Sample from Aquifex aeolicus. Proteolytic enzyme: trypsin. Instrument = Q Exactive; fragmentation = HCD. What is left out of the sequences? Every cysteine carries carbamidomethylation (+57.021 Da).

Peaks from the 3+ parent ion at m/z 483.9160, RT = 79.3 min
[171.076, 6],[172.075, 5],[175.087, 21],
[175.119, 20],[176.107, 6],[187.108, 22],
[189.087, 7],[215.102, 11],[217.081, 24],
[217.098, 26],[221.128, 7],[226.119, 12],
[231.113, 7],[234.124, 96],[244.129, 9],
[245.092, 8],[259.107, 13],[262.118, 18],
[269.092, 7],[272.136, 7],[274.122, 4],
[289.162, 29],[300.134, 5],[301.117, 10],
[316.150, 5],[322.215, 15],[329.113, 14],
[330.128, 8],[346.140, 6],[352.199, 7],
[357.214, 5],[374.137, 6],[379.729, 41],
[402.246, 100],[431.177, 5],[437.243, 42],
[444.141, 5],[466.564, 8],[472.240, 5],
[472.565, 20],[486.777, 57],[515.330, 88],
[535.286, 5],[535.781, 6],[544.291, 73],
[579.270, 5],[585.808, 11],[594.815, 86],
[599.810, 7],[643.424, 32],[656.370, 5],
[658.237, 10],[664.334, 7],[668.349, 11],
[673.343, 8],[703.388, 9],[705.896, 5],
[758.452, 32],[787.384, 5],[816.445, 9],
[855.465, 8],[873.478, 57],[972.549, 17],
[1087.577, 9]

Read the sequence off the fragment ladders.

The precursor ion (m/z 483.9160, charge 3+) has a neutral mass of 1448.726 Da.

The y series is read from the C-terminus and starts from water plus a proton (19.018):
y1 175.119: +156.101 = R
y2 289.162: +114.043 = N
y3 402.246: +113.084 = L/I
y4 515.330: +113.084 = L/I
y5 643.424: +128.094 = K
y6 758.452: +115.028 = D
y7 873.478: +115.026 = D
y8 972.549: +99.071 = V
y9 1087.577: +115.028 = D
The whole peptide (MH+) lies 362.16 above the last y ion, matching an unassigned stretch

What the steps support is [362.16]DVDDKLLNR; they leave the rest open. L = Leu or Ile.

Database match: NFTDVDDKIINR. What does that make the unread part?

NFT accounts for the 362.16 gap (calc. 362.159).
Its calculated mass is 1448.726 Da, and the precursor gives 1448.726.

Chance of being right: 99%
Peak identities: y1 = 175.119 | DV-CO internal = 187.108 | TD-CO internal = 189.087 | DV internal = 215.102 | TD internal = 217.081 | a2 = 234.124 | DK internal = 244.129 | b2-NH3 = 245.092 | b2 = 262.118 | y2-NH3 = 272.136 | y2 = 289.162 | TDV internal = 316.150 | y5++ = 322.215 | DVD internal = 330.128 | b3-NH3 = 346.140 | DKI internal = 357.214 | y6++ = 379.729 | y3 = 402.246 | TDVD internal = 431.177 | y7++ = 437.243 | DDKI internal = 472.240 | y8++ = 486.777 | y4 = 515.330 | y9-H2O++ = 535.286 | y9-NH3++ = 535.781 | y9++ = 544.291 | y10-H2O++ = 585.808 | y10++ = 594.815 | y5 = 643.424 | y11++ = 668.349 | y6 = 758.452 | y7-H2O = 855.465 | y7 = 873.478 | y8 = 972.549 | y9 = 1087.577